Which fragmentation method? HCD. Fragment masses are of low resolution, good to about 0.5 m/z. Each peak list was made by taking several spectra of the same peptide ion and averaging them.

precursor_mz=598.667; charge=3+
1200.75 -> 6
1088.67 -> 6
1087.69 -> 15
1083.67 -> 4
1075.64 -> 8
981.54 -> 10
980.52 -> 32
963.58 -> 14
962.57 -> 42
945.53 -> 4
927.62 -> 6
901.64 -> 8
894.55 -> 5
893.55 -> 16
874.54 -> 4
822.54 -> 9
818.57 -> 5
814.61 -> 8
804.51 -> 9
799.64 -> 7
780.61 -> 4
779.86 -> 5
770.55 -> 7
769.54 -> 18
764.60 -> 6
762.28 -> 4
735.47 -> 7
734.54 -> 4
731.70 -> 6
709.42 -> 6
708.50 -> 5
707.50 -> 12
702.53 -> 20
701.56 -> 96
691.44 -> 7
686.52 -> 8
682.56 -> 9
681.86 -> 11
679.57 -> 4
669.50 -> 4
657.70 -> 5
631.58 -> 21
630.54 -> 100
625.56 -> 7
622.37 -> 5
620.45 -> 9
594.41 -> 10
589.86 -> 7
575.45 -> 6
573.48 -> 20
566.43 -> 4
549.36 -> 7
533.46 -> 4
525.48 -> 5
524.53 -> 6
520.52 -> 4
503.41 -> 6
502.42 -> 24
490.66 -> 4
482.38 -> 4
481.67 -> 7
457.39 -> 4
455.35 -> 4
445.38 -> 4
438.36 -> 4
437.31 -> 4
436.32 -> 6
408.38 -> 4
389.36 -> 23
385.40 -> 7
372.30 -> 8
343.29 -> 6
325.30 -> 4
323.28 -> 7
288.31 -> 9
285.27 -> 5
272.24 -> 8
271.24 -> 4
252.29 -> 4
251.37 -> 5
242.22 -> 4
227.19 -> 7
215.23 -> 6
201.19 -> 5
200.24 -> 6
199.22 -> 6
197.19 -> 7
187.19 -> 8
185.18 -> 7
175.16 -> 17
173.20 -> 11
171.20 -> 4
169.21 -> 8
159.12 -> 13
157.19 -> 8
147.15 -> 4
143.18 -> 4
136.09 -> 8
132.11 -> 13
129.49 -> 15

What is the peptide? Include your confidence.
SALANHLGESIAGAITIR (confidence 0.99)

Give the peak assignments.
157.19 y1-H2O, 159.12 b2, 175.16 y1, 271.24 y2-NH3, 272.24 b3, 288.31 y2, 325.30 b4-H2O, 343.29 b4, 372.30 y3-NH3, 389.36 y3, 457.39 b5, 502.42 y4, 503.41 y4 M+1, 573.48 y5, 594.41 b6, 630.54 y6, 631.58 y6 M+1, 669.50 y13^2+, 701.56 y7, 702.53 y7 M+1, 707.50 b7, 708.50 b7 M+1, 764.60 b8, 814.61 y8, 818.57 y16^2+, 893.55 b9, 894.55 b9 M+1, 901.64 y9, 962.57 b10-H2O, 963.58 b10-H2O M+1, 980.52 b10, 981.54 b10 M+1, 1075.64 b11-H2O, 1087.69 y11, 1088.67 y11 M+1, 1200.75 y12

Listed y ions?
y1, y2, y3, y4, y5, y6, y7, y8, y9, y11, y12, y13 and y16.

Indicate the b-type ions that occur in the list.
b2, b3, b4, b5, b6, b7, b8, b9 and b10.

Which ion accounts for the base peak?
m/z 630.54 is labelled y6, which refers to the last 6 residues (GAITIR), charge 1+.